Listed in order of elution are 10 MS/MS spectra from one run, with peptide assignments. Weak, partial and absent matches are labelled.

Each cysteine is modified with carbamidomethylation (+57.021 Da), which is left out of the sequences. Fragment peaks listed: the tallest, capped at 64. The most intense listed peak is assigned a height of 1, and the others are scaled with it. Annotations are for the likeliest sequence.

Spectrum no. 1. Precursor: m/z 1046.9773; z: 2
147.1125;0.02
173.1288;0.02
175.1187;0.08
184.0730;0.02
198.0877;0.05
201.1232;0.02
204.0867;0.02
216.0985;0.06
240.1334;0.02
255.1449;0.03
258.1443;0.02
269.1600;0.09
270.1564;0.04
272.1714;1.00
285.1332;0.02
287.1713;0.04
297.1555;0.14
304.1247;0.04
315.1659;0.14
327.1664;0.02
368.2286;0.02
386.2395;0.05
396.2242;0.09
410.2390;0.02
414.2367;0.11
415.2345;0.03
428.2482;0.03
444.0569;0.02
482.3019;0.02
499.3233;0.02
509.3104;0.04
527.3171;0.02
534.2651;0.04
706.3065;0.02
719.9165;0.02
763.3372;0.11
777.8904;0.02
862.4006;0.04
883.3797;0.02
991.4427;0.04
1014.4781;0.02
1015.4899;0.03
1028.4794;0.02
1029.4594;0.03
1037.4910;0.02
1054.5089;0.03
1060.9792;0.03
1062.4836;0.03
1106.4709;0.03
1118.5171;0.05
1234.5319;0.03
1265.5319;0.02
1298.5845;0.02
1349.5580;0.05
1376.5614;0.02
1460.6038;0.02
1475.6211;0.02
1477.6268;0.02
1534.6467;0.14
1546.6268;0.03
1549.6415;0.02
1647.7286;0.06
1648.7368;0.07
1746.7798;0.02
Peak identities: -
Hits: unknown

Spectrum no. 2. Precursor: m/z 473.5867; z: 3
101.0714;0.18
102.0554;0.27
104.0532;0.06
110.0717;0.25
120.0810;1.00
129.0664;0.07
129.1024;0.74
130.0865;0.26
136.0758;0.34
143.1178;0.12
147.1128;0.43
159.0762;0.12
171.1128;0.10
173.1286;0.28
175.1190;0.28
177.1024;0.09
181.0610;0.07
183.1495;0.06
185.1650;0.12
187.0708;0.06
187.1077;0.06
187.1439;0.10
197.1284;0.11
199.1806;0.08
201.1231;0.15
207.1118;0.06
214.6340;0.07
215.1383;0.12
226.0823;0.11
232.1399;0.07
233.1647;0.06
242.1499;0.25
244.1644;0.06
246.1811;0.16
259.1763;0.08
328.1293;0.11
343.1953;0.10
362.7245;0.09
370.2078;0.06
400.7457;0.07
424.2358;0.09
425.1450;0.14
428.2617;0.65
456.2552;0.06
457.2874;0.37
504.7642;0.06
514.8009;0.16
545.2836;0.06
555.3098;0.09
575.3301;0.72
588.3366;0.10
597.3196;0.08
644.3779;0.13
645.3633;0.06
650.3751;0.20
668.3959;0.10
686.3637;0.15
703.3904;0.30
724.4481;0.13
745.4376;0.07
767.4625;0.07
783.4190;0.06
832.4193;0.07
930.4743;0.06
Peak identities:
147.1128,y1 +K
246.1811,y2 +V
644.3779,y6
400.7457,y7(2+) +R
457.2874,y8(2+) +L
514.8009,y9(2+) +D
588.3366,y10(2+) +F
645.3633,y11(2+) +N
129.1024,y1-H2O
130.0865,y1-NH3
226.0823,b2-H2O
102.0554,a1
104.0532,imm. M
120.0810,imm. F
Hits:
1) ENFDLRPGMIVK (99%)
Molecular formula: C63H103N17O18S
Calculated mass: 1417.7388 Da
Protein match: S-adenosylmethionine synthase (PMEA_00007449, A0AAU9WM91)
Order not fixed by the main ion series: P7-I10

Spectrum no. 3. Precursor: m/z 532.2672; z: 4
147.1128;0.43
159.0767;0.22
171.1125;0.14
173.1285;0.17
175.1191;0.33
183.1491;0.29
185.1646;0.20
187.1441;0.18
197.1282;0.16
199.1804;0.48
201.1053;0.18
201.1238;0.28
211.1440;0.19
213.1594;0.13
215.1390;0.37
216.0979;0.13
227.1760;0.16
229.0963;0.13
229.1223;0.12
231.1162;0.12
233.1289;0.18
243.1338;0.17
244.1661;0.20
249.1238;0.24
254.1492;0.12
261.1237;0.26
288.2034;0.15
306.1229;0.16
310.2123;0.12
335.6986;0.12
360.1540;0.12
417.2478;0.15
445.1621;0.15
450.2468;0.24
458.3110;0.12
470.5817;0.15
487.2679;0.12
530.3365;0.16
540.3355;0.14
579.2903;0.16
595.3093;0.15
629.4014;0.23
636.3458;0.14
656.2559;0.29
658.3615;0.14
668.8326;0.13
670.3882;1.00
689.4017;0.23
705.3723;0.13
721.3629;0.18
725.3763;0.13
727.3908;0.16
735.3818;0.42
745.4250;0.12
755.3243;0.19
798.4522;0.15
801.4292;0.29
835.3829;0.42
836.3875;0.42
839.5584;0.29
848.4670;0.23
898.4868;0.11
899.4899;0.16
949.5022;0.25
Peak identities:
147.1128,y1 +K
798.4522,y7
595.3093,y10(2+) +DLY
668.8326,y11(2+) +M[Oxidation]
725.3763,y12(2+) +L
360.1540,b3-H2O
249.1238,a2
Hits:
1) EFTAVELM[Oxidation]DLYKGESHLK (75%)

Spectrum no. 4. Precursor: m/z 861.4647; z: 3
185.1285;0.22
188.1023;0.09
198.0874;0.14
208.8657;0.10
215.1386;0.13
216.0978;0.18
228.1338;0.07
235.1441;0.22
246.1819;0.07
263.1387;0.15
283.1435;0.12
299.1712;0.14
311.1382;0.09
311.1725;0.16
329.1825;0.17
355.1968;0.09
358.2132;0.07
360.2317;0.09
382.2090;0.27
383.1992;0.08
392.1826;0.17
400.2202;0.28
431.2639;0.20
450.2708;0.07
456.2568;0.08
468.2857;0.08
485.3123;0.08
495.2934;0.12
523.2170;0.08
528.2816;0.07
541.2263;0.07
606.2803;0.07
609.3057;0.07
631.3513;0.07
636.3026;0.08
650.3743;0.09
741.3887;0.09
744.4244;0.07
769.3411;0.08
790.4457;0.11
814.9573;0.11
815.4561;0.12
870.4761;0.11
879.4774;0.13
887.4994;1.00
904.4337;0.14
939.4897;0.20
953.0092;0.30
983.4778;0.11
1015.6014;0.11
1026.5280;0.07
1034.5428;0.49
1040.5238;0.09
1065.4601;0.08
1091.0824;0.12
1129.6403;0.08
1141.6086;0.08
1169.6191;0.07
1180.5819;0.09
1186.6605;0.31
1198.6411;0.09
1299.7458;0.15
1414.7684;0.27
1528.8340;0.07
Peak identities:
887.4994,y7
1414.7684,y12
870.4761,y7-NH3
Hits:
1) LSLQGQLEDAINRSAVNREEVLK (55%)

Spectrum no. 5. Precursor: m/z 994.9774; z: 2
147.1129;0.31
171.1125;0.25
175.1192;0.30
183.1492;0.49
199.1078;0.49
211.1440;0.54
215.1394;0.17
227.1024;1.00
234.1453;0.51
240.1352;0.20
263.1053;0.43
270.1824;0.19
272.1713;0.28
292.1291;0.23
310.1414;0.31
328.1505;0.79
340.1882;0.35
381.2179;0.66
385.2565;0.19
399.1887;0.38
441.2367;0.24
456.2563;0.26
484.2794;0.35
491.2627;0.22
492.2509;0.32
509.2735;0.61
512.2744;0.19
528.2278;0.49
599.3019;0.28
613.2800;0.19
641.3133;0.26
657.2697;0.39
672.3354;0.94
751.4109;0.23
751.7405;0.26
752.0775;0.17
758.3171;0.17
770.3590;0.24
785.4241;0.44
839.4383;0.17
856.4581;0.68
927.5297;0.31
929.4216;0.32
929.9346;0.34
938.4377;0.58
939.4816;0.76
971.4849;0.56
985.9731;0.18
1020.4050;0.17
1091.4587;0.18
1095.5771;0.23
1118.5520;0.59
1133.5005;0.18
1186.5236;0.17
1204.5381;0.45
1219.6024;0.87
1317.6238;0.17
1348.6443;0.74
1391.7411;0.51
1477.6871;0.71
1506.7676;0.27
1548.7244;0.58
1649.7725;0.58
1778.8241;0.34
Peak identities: -
Hits: unidentified

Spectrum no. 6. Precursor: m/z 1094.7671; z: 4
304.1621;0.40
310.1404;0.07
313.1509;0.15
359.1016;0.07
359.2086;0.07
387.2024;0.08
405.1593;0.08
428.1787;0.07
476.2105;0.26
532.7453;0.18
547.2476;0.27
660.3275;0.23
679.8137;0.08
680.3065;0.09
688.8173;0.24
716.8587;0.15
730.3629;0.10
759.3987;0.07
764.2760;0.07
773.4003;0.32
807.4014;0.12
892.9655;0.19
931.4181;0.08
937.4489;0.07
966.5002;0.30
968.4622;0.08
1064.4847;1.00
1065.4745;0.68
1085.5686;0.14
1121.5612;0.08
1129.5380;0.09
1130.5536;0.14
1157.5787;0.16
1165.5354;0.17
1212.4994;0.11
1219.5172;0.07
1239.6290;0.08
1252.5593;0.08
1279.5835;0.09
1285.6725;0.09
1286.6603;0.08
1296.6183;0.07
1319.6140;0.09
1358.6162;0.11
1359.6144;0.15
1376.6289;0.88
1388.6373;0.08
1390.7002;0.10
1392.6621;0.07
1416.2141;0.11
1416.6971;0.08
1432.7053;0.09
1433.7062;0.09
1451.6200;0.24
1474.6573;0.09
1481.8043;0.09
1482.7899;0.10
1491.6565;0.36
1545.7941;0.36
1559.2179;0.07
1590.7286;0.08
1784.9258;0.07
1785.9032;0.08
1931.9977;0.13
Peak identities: -
Hits: no peptide assigned
Several fragments fit a peptide of similar m/z: IM[Oxidation]KPPHGCPLGDLLPAAFPETFCESVDPNTPCFLAGDER, 4+, precursor 1093.76. Ions: y2 304.1621, y4 476.2105, y5 547.2476, y6 660.3275, y7 807.4014, y9 1064.4847, y10 1165.5354, y12 1376.6289, b13 1432.7053, y13 1491.6565, b14 1545.7941, y14 1590.7286, b17 1784.9258, b18 1931.9977

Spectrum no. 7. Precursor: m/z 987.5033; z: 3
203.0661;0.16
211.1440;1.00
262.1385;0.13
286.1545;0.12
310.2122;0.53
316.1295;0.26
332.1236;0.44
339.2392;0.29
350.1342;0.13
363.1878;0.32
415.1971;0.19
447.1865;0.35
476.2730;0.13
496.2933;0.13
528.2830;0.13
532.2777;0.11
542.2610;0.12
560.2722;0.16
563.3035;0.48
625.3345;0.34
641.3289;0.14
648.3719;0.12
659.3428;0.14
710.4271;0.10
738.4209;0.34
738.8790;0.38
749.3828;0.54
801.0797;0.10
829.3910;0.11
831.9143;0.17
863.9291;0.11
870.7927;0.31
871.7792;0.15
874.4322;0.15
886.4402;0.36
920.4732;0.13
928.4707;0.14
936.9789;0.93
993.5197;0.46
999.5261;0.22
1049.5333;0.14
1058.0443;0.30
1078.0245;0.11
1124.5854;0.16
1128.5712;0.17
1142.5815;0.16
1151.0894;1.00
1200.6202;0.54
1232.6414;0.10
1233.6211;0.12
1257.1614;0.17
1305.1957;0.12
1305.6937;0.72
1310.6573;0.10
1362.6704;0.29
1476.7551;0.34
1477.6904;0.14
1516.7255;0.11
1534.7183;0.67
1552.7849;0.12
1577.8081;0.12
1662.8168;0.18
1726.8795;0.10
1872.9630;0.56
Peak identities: -
Hits: unassigned
Several fragments fit a peptide of similar m/z: DSFPLVWELPLKGDSFELHWSITDK, 3+, precursor 987.17. Ions: b2 203.0661, y2 262.1385, b3 350.1342, y3 363.1878, b4 447.1865, y4 476.2730, b5 560.2722, y5 563.3035, b6 659.3428, y6 749.3828, y7 886.4402, y8 999.5261, y9 1128.5712, y11 1362.6704, y12 1477.6904, y13 1534.7183, y14 1662.8168

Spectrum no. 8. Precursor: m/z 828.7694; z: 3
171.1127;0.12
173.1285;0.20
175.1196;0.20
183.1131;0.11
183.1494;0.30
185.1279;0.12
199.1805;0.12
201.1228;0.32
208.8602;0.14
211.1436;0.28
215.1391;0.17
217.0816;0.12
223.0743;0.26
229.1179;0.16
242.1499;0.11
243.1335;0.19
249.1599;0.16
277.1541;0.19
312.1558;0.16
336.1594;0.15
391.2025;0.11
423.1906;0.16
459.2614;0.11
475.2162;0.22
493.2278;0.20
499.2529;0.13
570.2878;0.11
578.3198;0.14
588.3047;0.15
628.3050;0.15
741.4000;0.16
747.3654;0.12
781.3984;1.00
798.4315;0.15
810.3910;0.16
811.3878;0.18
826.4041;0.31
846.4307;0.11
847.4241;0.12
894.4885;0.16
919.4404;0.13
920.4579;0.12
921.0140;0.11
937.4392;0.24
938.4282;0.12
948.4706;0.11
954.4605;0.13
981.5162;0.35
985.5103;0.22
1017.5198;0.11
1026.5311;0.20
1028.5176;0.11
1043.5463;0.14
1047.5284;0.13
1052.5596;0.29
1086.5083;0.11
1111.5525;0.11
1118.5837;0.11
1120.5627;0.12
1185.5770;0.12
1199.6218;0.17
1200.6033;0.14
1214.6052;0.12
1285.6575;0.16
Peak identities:
175.1196,y1 +R
781.3984,y7
391.2025,y7(2+)
894.4885,y8 +L
981.5162,y9 +S
1052.5596,y10 +A
1199.6218,y11 +F
1285.6575,b12
948.4706,y18-NH3(2+)
Hits:
1) NKDITLIESAEAFASLPFGFGTR (90%)
Molecular formula: C113H174N28O35
Calculated mass: 2483.2696 Da
Order not fixed by the main ion series: N1-A12, P17-T22

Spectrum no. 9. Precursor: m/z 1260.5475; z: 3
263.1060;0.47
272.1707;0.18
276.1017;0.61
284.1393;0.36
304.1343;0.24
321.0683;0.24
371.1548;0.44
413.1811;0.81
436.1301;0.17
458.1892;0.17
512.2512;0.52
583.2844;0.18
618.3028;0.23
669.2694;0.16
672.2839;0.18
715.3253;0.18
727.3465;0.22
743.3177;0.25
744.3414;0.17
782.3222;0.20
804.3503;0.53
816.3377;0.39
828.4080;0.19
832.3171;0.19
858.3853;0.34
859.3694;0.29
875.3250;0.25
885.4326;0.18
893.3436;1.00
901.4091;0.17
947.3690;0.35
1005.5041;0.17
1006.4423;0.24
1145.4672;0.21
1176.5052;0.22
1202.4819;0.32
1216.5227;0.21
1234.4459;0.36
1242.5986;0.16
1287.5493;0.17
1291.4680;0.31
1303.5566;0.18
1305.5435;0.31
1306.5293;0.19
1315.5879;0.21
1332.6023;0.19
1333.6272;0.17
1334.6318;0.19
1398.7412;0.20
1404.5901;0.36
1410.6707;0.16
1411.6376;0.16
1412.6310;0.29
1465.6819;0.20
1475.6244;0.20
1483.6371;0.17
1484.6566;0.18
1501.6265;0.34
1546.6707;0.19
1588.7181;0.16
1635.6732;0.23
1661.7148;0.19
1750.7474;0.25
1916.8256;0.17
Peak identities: -
Hits: unknown

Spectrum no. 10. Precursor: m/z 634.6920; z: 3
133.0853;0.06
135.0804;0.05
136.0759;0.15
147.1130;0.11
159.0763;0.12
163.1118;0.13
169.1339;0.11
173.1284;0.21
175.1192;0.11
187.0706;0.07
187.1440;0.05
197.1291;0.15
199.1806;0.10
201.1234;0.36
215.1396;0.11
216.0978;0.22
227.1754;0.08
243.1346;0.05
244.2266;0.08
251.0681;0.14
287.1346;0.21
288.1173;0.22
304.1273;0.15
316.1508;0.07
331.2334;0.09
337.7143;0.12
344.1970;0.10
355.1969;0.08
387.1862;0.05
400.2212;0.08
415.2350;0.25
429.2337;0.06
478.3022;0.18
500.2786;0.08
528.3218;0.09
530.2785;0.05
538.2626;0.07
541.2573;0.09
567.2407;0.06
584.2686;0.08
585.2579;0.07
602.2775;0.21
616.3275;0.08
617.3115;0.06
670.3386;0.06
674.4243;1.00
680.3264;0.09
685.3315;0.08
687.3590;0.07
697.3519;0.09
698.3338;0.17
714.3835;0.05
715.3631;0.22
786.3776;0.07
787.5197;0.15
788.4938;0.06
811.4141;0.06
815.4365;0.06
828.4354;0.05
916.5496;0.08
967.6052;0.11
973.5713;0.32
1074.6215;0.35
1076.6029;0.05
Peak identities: -
Hits: unidentified

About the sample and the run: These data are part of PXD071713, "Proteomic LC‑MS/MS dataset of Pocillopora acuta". The sample is from Pocillopora acuta. The study asks which coral proteins change at the onset of metamorphosis, from swimming planula to the metamorphosis-committed settler (stage 4). Pools of larvae from distinct brooding Pocillopora acuta parent colonies were sampled at both stages to consider maternal carry-over effects. Recorded for this sample: material: whole larvae (pool of 10); time: stage 4 settler. Digestion: trypsin. The peptide ions were fragmented by HCD; the mass spectrometer was Q Exactive HF.